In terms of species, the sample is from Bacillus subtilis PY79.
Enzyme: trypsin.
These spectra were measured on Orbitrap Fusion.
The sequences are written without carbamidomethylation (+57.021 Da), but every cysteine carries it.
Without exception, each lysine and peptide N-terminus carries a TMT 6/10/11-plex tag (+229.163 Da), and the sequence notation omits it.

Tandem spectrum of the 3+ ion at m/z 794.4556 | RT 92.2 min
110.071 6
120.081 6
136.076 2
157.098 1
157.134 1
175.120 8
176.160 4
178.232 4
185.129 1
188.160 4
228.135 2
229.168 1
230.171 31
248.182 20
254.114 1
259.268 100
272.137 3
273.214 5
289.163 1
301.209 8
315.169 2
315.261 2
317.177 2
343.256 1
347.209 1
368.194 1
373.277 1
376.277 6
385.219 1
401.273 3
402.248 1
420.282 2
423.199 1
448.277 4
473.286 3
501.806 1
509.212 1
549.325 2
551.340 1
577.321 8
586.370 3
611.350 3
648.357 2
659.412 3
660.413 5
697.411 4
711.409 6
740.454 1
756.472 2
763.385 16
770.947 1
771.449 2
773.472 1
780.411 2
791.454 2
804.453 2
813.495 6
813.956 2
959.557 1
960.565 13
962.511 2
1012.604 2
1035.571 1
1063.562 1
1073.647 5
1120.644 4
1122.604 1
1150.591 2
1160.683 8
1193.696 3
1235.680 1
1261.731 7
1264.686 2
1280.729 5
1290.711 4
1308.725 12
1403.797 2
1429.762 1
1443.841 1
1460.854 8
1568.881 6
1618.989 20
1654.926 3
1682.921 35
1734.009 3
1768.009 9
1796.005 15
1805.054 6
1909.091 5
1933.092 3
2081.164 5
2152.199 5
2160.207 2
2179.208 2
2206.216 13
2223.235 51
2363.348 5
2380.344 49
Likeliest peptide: AFEADKTSIFGGIIALNR
Certainty: 99%
Not ruled out: -
Monoisotopic mass: 2380.3520 Da
Matched intensity: 45%
Cleavages seen: 17 of 17
Species: Bacillus subtilis
Precursor neutral mass: 2380.345 Da
Fragment matches: imm. F at 120.08; y1 at 175.12; int GGI at 228.14; cleaved tag at 230.17; y2-NH3 at 272.14; a1 at 273.21; y2 at 289.16; b1 at 301.21; y3-NH3 at 385.22; y3 at 402.25; a2 at 420.28; b2 at 448.28; y4 at 473.29; a3 at 549.33; b3 at 577.32; y5 at 586.37; b7++ at 611.35; b4 at 648.36; b9++ at 711.41; y7 at 756.47; b5 at 763.39; b11-H2O++ at 804.45; y8 at 813.50; y9 at 960.57; y10 at 1073.65; b6 at 1120.64; y11 at 1160.68; y12 at 1261.73; a8 at 1280.73; b8-H2O at 1290.71; b8 at 1308.73; b9-H2O at 1403.80; b10 at 1568.88; y13 at 1618.99; a12 at 1654.93; b12 at 1682.92; y14 at 1734.01; a13 at 1768.01; b13 at 1796.01; y15 at 1805.05; b14 at 1909.09; y17 at 2081.16